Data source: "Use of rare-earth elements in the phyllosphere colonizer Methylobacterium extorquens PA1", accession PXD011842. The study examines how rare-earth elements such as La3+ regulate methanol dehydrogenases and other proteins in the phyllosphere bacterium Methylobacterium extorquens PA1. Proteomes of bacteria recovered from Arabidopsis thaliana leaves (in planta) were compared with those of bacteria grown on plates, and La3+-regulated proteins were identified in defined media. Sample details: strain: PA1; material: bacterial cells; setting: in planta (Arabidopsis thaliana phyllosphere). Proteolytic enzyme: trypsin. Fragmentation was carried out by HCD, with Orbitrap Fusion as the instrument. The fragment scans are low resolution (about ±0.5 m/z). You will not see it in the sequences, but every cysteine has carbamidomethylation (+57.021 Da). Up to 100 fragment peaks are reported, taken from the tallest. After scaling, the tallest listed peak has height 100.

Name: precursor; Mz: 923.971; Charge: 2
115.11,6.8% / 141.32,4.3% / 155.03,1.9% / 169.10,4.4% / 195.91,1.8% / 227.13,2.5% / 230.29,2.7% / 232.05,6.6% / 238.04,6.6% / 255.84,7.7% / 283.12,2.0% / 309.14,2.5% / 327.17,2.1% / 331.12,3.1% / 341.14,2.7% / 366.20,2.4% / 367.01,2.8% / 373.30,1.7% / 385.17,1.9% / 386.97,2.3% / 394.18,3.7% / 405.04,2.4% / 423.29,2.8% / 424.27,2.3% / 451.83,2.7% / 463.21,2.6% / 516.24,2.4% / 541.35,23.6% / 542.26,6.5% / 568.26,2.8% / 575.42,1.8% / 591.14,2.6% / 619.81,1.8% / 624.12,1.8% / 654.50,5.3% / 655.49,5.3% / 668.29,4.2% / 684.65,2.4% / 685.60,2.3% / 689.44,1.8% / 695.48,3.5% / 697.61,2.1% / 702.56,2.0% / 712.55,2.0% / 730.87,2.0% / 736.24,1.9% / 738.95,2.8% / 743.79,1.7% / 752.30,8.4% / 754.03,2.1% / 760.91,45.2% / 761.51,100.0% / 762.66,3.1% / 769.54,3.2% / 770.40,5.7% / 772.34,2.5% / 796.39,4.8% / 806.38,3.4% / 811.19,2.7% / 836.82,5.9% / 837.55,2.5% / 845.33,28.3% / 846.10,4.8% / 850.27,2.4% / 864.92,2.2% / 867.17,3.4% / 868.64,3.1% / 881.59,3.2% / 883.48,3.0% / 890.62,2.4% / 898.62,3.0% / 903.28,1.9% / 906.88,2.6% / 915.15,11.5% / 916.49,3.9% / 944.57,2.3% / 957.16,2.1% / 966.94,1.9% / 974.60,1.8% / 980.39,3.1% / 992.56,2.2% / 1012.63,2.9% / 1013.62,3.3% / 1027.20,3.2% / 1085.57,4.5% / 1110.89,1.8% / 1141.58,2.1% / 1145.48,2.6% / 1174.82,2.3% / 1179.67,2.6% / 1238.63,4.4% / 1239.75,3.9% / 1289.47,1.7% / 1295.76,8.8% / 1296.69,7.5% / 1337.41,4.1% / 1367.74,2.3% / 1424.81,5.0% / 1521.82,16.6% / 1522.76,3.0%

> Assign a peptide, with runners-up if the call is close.
1. GTPAPGAGPENEDIPLVGR (almost certain)

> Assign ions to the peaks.
232.05 → y2
331.12 → y3
541.35 → y5
654.50 → y6
769.54 → y7
898.62 → y8
1012.63 → y9
1141.58 → y10
1238.63 → y11
1295.76 → y12
760.91 → y15++
845.33 → y17++
327.17 → b4
238.04 → b3-H2O
309.14 → b4-H2O
463.21 → b6-H2O
591.14 → b8-H2O
752.30 → y7-NH3 or y15-H2O++
915.15 → prec-H2O++
542.26 → y5 isotope
1239.75 → y11 isotope
1296.69 → y12 isotope

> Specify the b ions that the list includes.
b4.

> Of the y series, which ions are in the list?
y2, y3, y5, y6, y7, y8, y9, y10, y11, y12, y15 and y17.